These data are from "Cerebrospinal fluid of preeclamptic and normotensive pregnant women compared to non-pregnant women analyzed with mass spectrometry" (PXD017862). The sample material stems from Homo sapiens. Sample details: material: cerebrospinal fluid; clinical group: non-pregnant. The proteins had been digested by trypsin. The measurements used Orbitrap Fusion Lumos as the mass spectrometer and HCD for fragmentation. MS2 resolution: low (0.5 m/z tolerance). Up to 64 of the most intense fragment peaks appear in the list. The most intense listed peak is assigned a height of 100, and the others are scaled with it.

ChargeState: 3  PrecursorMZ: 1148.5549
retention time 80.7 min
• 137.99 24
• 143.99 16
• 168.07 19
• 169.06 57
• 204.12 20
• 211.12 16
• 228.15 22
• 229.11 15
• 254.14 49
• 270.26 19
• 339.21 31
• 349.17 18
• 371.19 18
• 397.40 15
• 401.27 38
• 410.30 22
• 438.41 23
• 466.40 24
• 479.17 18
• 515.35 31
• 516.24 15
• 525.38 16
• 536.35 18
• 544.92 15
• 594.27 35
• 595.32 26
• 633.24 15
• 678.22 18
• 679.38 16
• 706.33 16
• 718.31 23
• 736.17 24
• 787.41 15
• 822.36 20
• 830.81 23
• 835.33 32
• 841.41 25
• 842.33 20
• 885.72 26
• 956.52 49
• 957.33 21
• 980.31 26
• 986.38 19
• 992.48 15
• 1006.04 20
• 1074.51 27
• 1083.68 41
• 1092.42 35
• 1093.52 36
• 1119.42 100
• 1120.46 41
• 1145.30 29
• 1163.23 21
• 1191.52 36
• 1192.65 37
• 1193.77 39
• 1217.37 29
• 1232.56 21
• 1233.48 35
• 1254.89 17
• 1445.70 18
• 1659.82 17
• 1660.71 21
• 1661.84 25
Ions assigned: 401.27 y3, 515.35 y4, 678.22 y5, 841.41 y6, 956.52 y7, 1119.42 y8, 1232.56 y9, 1659.82 y14, 536.35 b5, 736.17 b7, 835.33 b8, 1092.42 b10, 1191.52 b11, 1163.23 b23 2+, 1445.70 y26-H2O 2+, 371.19 b4-H2O, 718.31 b7-H2O, 1074.51 b10-H2O, 957.33 y7 isotope, 1120.46 y8 isotope, 1660.71 y14 isotope
Candidates: {"ECVGFEAVQEVPVGLVQPASATLYDYYNPER": "90%"}
PTMs: none
Elemental formula: C155H231N37O50S
Monoisotopic mass: 3442.6391 Da
Bond coverage: 13 of 30
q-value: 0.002
Observed mass: 3442.643 Da